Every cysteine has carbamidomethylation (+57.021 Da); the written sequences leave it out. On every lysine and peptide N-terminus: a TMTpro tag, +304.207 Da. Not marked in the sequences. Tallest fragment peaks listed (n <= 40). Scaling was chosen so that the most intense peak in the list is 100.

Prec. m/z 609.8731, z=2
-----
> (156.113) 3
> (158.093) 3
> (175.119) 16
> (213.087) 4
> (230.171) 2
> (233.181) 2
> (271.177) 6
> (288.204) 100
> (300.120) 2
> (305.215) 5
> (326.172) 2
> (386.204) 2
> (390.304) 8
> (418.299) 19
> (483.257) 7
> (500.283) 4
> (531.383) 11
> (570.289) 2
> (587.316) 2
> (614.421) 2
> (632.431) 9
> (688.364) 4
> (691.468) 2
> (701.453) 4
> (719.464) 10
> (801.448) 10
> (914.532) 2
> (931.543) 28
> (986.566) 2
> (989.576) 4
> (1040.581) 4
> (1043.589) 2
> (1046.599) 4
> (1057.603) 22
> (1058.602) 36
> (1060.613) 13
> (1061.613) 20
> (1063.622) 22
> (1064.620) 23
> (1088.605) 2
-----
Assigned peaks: y1+ +R (175.119), y2+ +L (288.204), y4+ +PD (500.283), y5+ +S (587.316), y6+ +T (688.364), y7+ +L (801.448), b1+ +I (418.299), b2+ +L (531.383), b3+ +T (632.431), b4+ +S (719.464), b6+ +PD (931.543), y1-NH3+ (158.093), y2-NH3+ (271.177), y3-NH3+ (386.204), y4-NH3+ (483.257), y5-NH3+ (570.289), b3-H2O+ (614.421), b4-H2O+ (701.453), a1+ (390.304), a4+ (691.468), int(PD) (213.087), int(SPD) (300.120), int(PDL) (326.172), intact tag (305.215)
Peptide matches:
1. ILTSPDLR (almost certain)
PTMs: only the fixed ones
Chemical formula: C48[13C]7H96N12[15N]2O16
Bond coverage: 6 of 7
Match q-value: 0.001
Protein match: Aspartate aminotransferase, mitochondrial (Got2, P05202)
Protein's organism: Mus musculus
Observed mass: 1217.732 Da
Peptide ends: one end was not made by the enzyme
Stretches of unproven order: P5-D6

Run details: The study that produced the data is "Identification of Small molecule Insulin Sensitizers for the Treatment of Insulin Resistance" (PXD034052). The sample analysed here came from Mus musculus. The sample: multiplex: pooled TMTpro-16plex channels of mixed experimental conditions. The sample was digested using trypsin. Measured on Orbitrap Eclipse (HCD).